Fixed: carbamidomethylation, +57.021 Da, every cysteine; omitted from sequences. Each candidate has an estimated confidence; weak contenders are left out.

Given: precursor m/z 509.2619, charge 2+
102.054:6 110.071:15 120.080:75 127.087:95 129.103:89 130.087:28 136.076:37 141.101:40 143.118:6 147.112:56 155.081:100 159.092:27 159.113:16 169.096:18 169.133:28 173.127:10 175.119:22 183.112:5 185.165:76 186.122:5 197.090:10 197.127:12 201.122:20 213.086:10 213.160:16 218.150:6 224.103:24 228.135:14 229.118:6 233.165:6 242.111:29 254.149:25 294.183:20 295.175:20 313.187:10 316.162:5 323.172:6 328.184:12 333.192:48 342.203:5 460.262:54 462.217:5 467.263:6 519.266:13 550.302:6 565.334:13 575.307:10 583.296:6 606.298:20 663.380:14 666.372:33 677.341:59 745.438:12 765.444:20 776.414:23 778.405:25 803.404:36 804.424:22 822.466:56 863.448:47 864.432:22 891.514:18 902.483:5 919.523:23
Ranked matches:
1. GPSVASWWK (prob. 0.99)
Error: +1.3 ppm
Share of listed intensity explained: 42%
Bond coverage: 7 of 8
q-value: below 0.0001
Precursor neutral mass: 1016.509 Da
Residues the ladder does not order: G1-P2
Labelled peaks: 147.112 y1+ | 333.192 y2+ | 519.266 y3+ | 606.298 y4+ | 677.341 y5+ | 776.414 y6+ | 863.448 y7+ | 155.081 b2+ | 242.111 b3+ | 129.103 y1-H2O+ | 130.087 y1-NH3+ | 316.162 y2-NH3+ | 224.103 b3-H2O+ | 323.172 b4-H2O+ | 127.087 a2+ | 159.092 Imm-W

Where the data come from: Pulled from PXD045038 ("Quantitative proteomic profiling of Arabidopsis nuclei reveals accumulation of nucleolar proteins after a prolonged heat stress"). In terms of species, the sample is from Arabidopsis thaliana. The sample: strain: Col-0; material: seedling nuclei; time: 15-day-old seedlings; medium: MS medium with 1% sucrose; extract: nuclear protein extract. The digestion used trypsin. MS instrument: Q Exactive Plus.